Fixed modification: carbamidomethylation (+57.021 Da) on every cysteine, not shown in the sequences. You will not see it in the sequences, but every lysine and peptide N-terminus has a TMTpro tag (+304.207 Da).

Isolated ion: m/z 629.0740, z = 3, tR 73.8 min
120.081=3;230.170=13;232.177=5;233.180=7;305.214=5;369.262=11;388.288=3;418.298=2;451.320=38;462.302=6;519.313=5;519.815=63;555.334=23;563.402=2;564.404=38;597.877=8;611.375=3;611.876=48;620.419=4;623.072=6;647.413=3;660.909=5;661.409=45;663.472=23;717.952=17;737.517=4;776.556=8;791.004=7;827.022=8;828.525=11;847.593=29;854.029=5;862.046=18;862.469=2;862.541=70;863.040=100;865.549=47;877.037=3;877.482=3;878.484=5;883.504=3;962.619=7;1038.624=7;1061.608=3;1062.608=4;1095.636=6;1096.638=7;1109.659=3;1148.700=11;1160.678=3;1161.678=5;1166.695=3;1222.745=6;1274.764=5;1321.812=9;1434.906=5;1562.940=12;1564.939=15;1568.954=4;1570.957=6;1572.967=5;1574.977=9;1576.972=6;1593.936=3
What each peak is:
cleaved tag 305.214
b1++ 369.262
y1+ 451.320
b2++ 462.302
b3++ 519.815
b4++ 555.334
y2+ 564.404
b5++ 611.876
precursor-H2O+++ 623.072
b6++ 661.409
y3+ 663.472
b7++ 717.952
b1+ 737.517
y4+ 776.556
y5+ 847.593
y6+ 962.619
b3+ 1038.624
b4+ 1109.659
y7+ 1148.700
b5+ 1222.745
b6+ 1321.812
b7+ 1434.906
Putative peptide: KWDALVIK [99%]
Modifications: only the fixed ones
Elemental formula: C71[13C]21H152N14[15N]6O20
Calculated mass: 1884.2018 Da
Mass error: -0.9 ppm
Share of listed intensity explained: 48%
Cleavages seen: 7 of 7
From protein: StAR-related lipid transfer protein 7, mitochondrial (Stard7, Q8R1R3)
Taxon: Mus musculus
Order not shown by the fragments: none

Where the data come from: The sample originates from Mus musculus. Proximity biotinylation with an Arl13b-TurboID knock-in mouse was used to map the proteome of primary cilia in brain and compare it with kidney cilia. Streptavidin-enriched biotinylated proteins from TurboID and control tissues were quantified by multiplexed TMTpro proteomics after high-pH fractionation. Conditions of this sample: extract: streptavidin-enriched biotinylated proteins; fraction: fraction 11. Enzyme used for proteolysis: trypsin. Fragmentation method: HCD.